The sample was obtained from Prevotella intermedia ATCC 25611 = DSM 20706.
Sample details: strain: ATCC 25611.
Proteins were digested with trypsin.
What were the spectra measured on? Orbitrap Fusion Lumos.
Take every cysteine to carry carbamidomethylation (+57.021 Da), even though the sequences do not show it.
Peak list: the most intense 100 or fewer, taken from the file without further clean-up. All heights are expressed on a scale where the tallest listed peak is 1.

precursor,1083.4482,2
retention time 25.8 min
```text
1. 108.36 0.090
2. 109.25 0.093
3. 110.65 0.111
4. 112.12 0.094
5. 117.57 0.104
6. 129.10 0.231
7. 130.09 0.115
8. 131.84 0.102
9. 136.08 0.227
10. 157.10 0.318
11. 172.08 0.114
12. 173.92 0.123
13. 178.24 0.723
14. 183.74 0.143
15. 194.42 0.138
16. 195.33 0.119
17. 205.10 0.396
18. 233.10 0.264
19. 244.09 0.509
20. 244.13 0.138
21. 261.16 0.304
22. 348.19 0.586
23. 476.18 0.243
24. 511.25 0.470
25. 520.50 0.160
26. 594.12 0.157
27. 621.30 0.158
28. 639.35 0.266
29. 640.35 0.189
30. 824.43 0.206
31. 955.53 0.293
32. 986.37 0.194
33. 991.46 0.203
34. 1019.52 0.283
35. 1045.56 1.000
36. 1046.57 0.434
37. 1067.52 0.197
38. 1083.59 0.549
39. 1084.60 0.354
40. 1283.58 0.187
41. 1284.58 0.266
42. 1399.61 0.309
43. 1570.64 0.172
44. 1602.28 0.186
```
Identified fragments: 261.16 = y2; 348.19 = y3; 511.25 = y4; 639.35 = y5; 824.43 = y7; 1067.52 = y9; 1283.58 = y11; 233.10 = b2; 476.18 = b4; 129.10 = y1-H2O; 130.09 = y1-NH3; 244.13 = y2-NH3; 205.10 = a2; 136.08 = Imm-Y; 640.35 = y5 isotope; 1284.58 = y11 isotope
Interpretation: TMQDYEDSENEANKYSNK
Estimated probability: 99%
Chemical formula: C88H132N24O38S
Error: -1.7 ppm
Measured neutral mass: 2164.882 Da